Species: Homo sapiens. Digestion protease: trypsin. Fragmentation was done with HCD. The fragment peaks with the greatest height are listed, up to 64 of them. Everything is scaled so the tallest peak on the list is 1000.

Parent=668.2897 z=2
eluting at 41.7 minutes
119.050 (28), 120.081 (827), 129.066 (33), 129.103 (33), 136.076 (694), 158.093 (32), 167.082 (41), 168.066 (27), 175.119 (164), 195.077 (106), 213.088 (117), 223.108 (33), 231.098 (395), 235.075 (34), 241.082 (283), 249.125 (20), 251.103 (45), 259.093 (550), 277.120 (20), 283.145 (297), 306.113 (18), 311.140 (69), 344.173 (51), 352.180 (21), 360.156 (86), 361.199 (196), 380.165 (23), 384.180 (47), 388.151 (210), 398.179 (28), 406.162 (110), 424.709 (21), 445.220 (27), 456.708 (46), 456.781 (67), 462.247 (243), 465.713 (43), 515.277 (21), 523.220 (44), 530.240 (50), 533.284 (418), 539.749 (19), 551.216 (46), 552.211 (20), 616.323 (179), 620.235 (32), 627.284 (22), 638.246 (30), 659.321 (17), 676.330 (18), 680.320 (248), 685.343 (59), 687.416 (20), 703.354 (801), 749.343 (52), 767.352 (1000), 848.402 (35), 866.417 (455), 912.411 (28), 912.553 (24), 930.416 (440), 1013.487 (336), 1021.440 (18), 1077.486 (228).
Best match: EEFYSM[Oxidation]ATWR
Est. probability: 99%
Other possibilities: none
PTMs: oxidation on M6
Monoisotopic mass: 1334.5601 Da
Species: Homo sapiens
Observed mass: 1334.565 Da
Order not fixed by the main ion series: none
Peak identities: 175.12 [y1], 361.20 [y2], 462.25 [y3], 533.28 [y4], 680.32 [y5], 767.35 [y6], 384.18 [y6^2], 930.42 [y7], 465.71 [y7^2], 1077.49 [y8], 259.09 [b2], 406.16 [b3], 158.09 [y1-17], 344.17 [y2-17], 445.22 [y3-17], 515.28 [y4-18], 616.32 [y5-64], 703.35 [y6-64], 749.34 [y6-18], 352.18 [y6-64^2], 866.42 [y7-64], 912.41 [y7-18], 456.71 [y7-18^2], 1013.49 [y8-64], 530.24 [y8-18^2], 241.08 [b2-18], 388.15 [b3-18], 551.22 [b4-18], 638.25 [b5-18], 231.10 [a2], 223.11 [int. YS-28], 235.08 [int. SM[Oxidation]], 249.13 [int. EF-28], 251.10 [int. YS], 277.12 [int. EF], 283.15 [int. FY-28], 306.11 [int. SM[Oxidation]A], 311.14 [int. FY], 120.08 [F immonium], 136.08 [Y immonium]